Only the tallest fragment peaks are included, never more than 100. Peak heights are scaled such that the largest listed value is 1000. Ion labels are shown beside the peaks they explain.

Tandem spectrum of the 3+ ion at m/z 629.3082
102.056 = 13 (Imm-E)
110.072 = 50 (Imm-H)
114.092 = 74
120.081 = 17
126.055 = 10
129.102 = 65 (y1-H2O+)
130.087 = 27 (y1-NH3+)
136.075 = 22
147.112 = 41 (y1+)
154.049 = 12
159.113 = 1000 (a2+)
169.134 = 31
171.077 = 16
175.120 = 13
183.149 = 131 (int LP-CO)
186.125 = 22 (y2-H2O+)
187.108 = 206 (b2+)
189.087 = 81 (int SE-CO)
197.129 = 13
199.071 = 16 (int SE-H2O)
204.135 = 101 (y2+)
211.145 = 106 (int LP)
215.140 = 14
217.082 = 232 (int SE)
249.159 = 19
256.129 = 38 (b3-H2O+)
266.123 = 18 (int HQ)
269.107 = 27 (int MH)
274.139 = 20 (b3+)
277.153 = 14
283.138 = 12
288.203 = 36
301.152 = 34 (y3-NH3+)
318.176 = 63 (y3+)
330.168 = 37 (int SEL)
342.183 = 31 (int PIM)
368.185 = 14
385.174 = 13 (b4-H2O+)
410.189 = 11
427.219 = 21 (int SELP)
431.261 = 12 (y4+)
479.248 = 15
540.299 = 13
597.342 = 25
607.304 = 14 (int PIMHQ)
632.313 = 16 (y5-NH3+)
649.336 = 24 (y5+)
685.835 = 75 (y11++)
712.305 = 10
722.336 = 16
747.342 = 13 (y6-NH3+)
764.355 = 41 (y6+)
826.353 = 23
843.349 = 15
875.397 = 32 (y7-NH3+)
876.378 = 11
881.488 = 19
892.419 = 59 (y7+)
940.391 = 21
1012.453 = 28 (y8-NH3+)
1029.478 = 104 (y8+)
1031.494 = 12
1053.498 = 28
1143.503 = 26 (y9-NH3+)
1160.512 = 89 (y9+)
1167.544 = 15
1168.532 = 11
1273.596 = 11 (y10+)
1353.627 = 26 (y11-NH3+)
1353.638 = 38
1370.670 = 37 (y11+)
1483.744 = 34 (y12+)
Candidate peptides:
1. SVSELPIMHQDW(diox)LNGK (confidence 90%)
Formula: C82H128N22O27S; Precursor error: -0.6 ppm; Intensity explained: 83%; Backbone bonds with an ion: 14 of 15; Order not fixed by the main ion series: S1-V2

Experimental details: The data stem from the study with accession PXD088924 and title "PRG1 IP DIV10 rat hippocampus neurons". The sample was obtained from Rattus norvegicus. Sample details: material: primary hippocampal neurons, immunoprecipitate; time: 10 days in vitro. Enzyme: trypsin. Acquisition was done on Q Exactive HF-X. These are deconvoluted peaks, so an ion of higher charge, the precursor included, can appear at its 1+ m/z.